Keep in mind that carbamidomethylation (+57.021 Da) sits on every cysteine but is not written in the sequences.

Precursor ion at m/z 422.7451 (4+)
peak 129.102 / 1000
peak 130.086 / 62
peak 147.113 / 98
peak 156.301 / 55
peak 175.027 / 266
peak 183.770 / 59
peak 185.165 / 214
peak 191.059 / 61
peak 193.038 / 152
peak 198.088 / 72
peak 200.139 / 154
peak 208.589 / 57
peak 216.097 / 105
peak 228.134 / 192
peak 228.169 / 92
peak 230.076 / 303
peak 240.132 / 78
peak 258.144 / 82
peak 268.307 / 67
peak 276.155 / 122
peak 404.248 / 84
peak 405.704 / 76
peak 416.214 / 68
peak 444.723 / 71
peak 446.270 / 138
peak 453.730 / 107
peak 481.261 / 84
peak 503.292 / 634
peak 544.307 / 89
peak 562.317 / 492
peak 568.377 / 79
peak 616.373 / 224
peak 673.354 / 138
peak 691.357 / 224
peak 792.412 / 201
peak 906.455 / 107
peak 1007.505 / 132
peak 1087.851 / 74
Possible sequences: {"IVKLNLTNTEGTKEK": "99%"}
Modified residues: none
Formula: C73H130N20O25
Monoisotopic mass: 1686.9516 Da
Error: -0.2 ppm
Intensity explained: 53%
Bond coverage: 9 of 14
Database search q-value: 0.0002
Protein's organism: Trypanosoma cruzi
Observed mass: 1686.951 Da
Order taken from the database: I1-N5, G11-T12
Annotation:
147.113: y1
276.155: y2
404.248: y3
562.317: y5
691.357: y6
792.412: y7
906.455: y8
453.730: y8++
1007.505: y9
568.377: b5
129.102: y1-H2O
130.086: y1-NH3
258.144: y2-H2O
544.307: y5-H2O
673.354: y6-H2O
444.723: y8-H2O++
185.165: a2
416.214: internal EGTK

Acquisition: Organisms in this study: Leishmania tarentolae and Trypanosoma cruzi cruzi. Enzyme: trypsin. These spectra were measured on Q Exactive.